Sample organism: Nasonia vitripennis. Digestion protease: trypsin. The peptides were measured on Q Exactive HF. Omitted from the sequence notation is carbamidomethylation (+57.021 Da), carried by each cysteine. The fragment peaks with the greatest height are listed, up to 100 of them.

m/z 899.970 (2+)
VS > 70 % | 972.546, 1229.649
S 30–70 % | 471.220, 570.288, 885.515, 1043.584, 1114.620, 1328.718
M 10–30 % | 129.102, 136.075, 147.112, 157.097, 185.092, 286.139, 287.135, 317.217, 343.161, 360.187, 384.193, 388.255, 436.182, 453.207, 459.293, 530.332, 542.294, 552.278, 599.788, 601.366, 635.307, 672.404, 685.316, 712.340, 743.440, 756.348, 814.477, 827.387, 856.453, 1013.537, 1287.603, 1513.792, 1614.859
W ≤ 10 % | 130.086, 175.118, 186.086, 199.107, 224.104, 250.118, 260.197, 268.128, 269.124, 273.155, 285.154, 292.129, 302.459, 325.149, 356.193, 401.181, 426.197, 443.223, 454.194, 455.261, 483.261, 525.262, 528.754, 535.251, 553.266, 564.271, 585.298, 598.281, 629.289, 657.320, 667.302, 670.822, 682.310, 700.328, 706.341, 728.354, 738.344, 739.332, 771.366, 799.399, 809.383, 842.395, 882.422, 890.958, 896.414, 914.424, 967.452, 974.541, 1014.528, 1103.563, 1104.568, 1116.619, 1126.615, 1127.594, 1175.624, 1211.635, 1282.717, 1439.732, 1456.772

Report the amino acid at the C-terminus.
Lysine, written K.

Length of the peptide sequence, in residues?
It has 21 residues.

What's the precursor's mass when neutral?
First m/z − 1.00728, then × 2: 1797.925 Da.

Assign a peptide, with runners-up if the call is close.
SPTGQVDAASAAAAAAAAGIK
Estimated confidence: confident

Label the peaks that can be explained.
147.112 is y1 | 260.197 is y2 | 317.217 is y3 | 388.255 is y4 | 459.293 is y5 | 530.332 is y6 | 601.366 is y7 | 672.404 is y8 | 743.440 is y9 | 814.477 is y10 | 885.515 is y11 | 972.546 is y12 | 1043.584 is y13 | 1114.620 is y14 | 1229.649 is y15 | 1328.718 is y16 | 1456.772 is y17 | 1513.792 is y18 | 856.453 is y20++ | 185.092 is b2 | 286.139 is b3 | 343.161 is b4 | 471.220 is b5 | 570.288 is b6 | 685.316 is b7 | 756.348 is b8 | 827.387 is b9 | 914.424 is b10 | 129.102 is y1-H2O | 130.086 is y1-NH3 | 1211.635 is y15-H2O | 268.128 is b3-H2O | 325.149 is b4-H2O | 453.207 is b5-H2O | 454.194 is b5-NH3 | 552.278 is b6-H2O | 553.266 is b6-NH3 | 667.302 is b7-H2O | 738.344 is b8-H2O | 739.332 is b8-NH3 | 809.383 is b9-H2O | 896.414 is b10-H2O | 967.452 is b11-H2O | 157.097 is a2 | 443.223 is a5 | 542.294 is a6 | 657.320 is a7 | 728.354 is a8 | 799.399 is a9 | 890.958 is parent-H2O++ | 186.086 is int GQ | 199.107 is int PT | 269.124 is int TGQ-H2O | 285.154 is int GQV | 287.135 is int TGQ | 598.281 is int PTGQVD

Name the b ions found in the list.
b2, b3, b4, b5, b6, b7, b8, b9 and b10.

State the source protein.
K Homology domain-containing protein (A0A7M7HCV5), residues 422 to 442.

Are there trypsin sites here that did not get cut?
Missed sites: 0.